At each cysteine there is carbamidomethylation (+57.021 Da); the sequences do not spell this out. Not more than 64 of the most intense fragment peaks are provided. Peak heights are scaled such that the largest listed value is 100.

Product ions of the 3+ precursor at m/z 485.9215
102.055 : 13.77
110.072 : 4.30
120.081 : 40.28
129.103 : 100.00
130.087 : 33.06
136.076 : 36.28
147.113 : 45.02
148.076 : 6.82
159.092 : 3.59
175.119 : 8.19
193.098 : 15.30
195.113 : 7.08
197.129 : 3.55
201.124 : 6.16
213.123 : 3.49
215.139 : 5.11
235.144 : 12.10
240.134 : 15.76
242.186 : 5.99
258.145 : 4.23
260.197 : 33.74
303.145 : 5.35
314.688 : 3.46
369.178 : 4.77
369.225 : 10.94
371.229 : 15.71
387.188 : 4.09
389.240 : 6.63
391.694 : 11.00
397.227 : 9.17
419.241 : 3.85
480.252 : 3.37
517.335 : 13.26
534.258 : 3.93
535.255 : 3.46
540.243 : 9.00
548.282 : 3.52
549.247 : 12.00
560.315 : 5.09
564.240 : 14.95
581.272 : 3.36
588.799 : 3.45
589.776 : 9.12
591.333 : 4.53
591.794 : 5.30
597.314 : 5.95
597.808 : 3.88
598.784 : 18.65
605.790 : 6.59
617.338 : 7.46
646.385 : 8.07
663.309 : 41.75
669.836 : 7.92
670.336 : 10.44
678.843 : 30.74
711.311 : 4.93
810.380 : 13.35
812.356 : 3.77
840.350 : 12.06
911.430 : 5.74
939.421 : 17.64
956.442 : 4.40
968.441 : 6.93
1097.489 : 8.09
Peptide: VYREDFEKEIK - 0.99
PTMs: none | Calculated monoisotopic mass: 1454.7405 Da | Intensity explained: 75% | Bonds covered: 10 of 10 | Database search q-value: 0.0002 | Observed mass: 1454.743 Da | Residues the ladder does not order: none
Annotation:
m/z 129.103: y1-H2O+
m/z 147.113: y1+
m/z 663.309: b5+
m/z 120.081: imm F
m/z 136.076: imm Y
m/z 260.197: y2+
m/z 130.087: y1-NH3+
m/z 678.843: y10++
m/z 598.784: b9++
m/z 939.421: b7+
m/z 240.134: int(EK-H2O)
m/z 371.229: y3-H2O+
m/z 564.240: int(YRED)
m/z 102.055: imm E
m/z 810.380: b6+
m/z 517.335: y4+
m/z 235.144: a2+
m/z 670.336: y10-NH3++
m/z 397.227: y6++
m/z 589.776: b9-H2O++
m/z 646.385: y5+
m/z 669.836: y10-H2O++
m/z 389.240: y3+
m/z 242.186: y2-H2O+
m/z 597.314: y9++
m/z 911.430: a7+
m/z 369.178: int(EKE-H2O)
m/z 258.145: int(EK)
m/z 387.188: int(EKE)
m/z 534.258: b8++
m/z 419.241: b3+
m/z 548.282: b4+
m/z 314.688: y5-H2O++
m/z 588.799: y9-NH3++

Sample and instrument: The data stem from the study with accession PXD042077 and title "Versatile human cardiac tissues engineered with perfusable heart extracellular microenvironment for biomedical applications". The sample was obtained from Sus scrofa domesticus. Sample conditions: material: decellularized heart extracellular matrix hydrogel. The peptides come from proteins digested with trypsin. Instrument: Q Exactive HF (fragmentation by HCD).